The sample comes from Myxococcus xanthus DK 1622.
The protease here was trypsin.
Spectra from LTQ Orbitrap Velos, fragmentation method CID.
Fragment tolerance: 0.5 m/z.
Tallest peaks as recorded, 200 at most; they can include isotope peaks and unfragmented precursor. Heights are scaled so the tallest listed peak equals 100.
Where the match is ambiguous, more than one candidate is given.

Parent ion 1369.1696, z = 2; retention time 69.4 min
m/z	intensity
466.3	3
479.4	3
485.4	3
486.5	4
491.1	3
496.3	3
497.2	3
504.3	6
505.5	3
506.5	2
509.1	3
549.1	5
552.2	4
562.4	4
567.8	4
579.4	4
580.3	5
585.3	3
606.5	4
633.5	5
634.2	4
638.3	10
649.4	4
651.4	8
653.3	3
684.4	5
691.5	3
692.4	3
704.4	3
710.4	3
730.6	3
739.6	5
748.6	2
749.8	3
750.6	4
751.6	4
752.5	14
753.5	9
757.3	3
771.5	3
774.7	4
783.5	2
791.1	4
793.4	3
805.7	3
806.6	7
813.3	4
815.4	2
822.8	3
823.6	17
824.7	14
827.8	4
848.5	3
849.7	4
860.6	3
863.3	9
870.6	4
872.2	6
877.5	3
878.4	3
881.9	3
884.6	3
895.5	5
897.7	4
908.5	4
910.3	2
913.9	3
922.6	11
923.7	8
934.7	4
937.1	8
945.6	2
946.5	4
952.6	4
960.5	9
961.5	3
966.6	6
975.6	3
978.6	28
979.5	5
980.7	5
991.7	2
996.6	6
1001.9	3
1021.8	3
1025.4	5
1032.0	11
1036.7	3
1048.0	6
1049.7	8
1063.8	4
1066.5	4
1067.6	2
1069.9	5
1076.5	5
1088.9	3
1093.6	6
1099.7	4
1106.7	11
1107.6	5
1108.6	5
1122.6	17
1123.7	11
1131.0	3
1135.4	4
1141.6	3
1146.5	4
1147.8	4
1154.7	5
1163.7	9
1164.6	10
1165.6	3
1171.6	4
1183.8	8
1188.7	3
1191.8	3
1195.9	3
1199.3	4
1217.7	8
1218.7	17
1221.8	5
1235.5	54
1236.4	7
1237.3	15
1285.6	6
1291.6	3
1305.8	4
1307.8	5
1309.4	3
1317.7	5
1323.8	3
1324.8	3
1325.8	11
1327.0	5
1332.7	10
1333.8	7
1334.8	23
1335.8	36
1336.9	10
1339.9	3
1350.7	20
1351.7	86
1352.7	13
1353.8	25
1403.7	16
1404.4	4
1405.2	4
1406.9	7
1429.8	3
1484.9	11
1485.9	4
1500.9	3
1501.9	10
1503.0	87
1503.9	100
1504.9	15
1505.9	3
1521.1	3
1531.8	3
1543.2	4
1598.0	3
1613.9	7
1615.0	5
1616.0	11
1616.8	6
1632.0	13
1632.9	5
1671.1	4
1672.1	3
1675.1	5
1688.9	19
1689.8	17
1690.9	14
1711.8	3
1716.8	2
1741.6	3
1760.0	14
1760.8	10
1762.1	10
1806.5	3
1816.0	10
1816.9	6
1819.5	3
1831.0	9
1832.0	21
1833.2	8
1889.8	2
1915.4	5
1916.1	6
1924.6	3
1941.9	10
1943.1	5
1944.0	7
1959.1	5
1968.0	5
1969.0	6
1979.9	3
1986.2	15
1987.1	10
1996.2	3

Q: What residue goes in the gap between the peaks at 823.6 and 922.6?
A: Gap: 99.0 | Match: valine (V) | Residue mass: 99.1

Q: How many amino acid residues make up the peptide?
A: Its length is 29 residues.

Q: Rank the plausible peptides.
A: APATAPAAQQAAGEPAPDTVVATFGDGQK (0.99)

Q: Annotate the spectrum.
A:
504.3  y5
562.4  b7-H2O
752.5  y7
753.5  y7 isotope
823.6  y8
922.6  y9
960.5  b11-H2O
978.6  b11
979.5  b11 isotope
1049.7  b12
1106.7  b13
1107.6  b13 isotope
1122.6  y11
1123.7  y11 isotope
1163.7  y24++
1217.7  b14-H2O
1218.7  b14-NH3
1235.5  b14
1236.4  b14 isotope
1332.7  b15
1334.8  y13
1403.7  b16
1484.9  y15-H2O
1500.9  b17
1503.0  y15
1503.9  y15 isotope
1598.0  b18-H2O
1613.9  y16-H2O
1615.0  y16-H2O isotope
1616.0  b18
1632.0  y16
1632.9  y16 isotope
1688.9  y17
1689.8  y17 isotope
1760.0  y18
1760.8  y18 isotope
1816.0  b20
1816.9  b20 isotope
1831.0  y19
1959.1  y20
1986.2  b22
1987.1  b22 isotope

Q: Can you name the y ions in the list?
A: y5, y7, y8, y9, y11, y13, y15, y16, y17, y18, y19, y20 and y24.

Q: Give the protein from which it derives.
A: Lipoprotein (MXAN_4966, Q1D2K1), residues 27 to 55.

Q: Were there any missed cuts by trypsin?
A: Zero missed sites.

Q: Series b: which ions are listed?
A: b11, b12, b13, b14, b15, b16, b17, b18, b20 and b22.